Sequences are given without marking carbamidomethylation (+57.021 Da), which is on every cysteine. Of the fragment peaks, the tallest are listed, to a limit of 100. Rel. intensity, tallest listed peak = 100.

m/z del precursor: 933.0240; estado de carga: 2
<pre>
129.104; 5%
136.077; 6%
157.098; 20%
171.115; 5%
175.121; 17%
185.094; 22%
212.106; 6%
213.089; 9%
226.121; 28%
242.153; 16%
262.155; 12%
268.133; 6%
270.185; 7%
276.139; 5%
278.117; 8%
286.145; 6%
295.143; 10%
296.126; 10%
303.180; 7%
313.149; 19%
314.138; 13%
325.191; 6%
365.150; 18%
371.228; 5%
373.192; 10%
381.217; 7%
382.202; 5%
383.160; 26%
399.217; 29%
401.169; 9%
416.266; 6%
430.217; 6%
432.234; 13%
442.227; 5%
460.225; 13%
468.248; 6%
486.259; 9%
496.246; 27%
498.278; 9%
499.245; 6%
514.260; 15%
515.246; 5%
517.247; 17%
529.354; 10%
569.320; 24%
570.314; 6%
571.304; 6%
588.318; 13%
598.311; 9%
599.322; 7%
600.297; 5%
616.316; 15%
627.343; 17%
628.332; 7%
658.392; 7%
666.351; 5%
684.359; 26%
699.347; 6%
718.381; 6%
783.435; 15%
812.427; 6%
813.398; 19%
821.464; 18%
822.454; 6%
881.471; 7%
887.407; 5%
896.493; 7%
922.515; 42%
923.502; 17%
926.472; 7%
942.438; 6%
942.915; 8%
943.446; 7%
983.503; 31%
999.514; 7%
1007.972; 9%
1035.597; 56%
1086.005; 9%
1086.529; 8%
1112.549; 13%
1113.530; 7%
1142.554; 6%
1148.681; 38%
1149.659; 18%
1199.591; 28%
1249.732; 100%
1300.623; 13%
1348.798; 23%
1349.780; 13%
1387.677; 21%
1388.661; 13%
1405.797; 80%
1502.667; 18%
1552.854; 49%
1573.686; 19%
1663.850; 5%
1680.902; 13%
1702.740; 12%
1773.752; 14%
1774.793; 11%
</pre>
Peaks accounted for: y1 175.121, y2 303.180, y3 416.266, y4 529.354, y5 658.392, y6 821.464, y7 922.515, y8 1035.597, y9 1148.681, y10 1249.732, y11 1348.798, b2 185.094, b3 313.149, b4 460.225, b5 517.247, b6 616.316, b3-H2O 295.143, b3-NH3 296.126, b6-H2O 598.311, b7-H2O 699.347, b8-H2O 812.427, a2 157.098, a6 588.318, internal PQ 226.121, internal LQ 242.153, internal QF 276.139, internal PQF 373.192, Y immonium 136.077
Peptide candidates:
1. SPQFGVTLLTYELLQR (99%)
Elemental formula: C86H137N21O25
Share of listed intensity explained: 38%
Backbone bonds with an ion: 14 of 15
Taxon: Homo sapiens
Cleavage: one end was not made by the enzyme
Order taken from the database: S1-P2

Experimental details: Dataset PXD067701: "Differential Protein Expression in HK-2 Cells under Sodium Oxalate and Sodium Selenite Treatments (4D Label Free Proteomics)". Organism: Homo sapiens. Recorded for this sample: strain: HK-2; material: cells. The digestion used trypsin. Setup: Q Exactive, HCD.